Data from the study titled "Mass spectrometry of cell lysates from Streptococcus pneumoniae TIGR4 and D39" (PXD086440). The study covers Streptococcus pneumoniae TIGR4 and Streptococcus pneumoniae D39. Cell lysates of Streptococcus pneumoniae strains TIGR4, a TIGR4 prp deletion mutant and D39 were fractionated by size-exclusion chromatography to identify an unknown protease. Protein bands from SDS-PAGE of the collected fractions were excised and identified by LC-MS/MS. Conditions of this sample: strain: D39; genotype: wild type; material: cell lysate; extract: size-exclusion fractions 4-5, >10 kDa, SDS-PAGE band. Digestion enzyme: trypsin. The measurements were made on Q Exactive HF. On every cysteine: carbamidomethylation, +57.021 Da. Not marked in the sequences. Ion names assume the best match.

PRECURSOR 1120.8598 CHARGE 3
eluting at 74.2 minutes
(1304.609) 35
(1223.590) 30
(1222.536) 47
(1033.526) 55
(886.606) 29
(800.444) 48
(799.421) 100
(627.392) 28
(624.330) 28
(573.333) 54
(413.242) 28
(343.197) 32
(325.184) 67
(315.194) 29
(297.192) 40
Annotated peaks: 325.184 b4-H2O | 343.197 b4 | 413.242 int LAEV | 573.333 y6 | 799.421 y8 | 1033.526 y10
Assignment: GATILAEVVGYGNTCDAYHM(ox)TSPHPEGQGAIK, probability 60%; else something else, probability 40%
Precursor neutral mass: 3359.558 Da